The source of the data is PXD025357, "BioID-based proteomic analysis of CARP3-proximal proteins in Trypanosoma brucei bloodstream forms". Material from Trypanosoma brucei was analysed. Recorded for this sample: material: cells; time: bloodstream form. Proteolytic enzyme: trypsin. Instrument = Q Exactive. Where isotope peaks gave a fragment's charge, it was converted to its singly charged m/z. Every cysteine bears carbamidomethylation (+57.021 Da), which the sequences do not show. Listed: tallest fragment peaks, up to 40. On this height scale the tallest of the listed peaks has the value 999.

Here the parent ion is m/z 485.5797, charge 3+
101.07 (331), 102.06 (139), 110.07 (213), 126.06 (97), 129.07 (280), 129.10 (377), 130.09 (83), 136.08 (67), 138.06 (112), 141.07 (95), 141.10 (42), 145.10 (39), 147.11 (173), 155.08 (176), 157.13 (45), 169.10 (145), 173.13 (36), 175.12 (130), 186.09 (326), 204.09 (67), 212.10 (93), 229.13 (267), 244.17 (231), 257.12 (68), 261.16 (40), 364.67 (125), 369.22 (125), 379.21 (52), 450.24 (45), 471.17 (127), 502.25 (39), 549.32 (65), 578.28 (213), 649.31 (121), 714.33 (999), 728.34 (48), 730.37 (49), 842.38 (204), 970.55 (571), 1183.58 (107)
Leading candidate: LQHAVEQASQTDK (prob. 90%)
Calculated monoisotopic mass: 1453.7161 Da; Bond coverage: 6 of 12; Source protein: BRCT domain-containing protein (Tb09.160.0340, Q38G07); Location: 540-552; Order taken from the database: L1-H3, E6-Q7, S9-D12
Labelled peaks: 147.11: y1 | 578.28: y5 | 649.31: y6 | 379.21: b3 | 450.24: b4 | 549.32: b5 | 129.10: y1-H2O | 130.09: y1-NH3 | 101.07: Imm-Q | 102.06: Imm-E | 110.07: Imm-H